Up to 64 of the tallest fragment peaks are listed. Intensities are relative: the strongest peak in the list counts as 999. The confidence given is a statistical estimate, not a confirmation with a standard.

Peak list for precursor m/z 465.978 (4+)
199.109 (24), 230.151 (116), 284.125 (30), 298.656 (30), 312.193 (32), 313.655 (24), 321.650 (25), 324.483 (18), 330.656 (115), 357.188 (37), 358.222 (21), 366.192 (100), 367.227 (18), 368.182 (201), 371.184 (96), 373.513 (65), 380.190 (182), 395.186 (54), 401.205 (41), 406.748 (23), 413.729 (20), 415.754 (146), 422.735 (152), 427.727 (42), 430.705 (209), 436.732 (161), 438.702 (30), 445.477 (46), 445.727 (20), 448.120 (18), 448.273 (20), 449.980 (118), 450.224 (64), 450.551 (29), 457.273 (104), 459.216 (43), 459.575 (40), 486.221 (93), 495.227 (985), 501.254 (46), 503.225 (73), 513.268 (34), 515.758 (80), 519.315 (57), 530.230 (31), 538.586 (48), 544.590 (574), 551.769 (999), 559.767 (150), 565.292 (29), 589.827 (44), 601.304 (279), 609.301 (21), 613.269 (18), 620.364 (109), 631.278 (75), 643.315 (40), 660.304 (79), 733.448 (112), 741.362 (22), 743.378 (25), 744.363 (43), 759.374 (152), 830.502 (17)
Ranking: unassigned
Measured neutral mass: 1859.883 Da

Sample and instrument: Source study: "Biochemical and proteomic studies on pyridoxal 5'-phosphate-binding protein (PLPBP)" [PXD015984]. The sample under study is from Homo sapiens. Sample details: treatment: DSSO cross-linking. Proteins were digested with trypsin. Instrument: Orbitrap Fusion ETD (fragmentation by CID).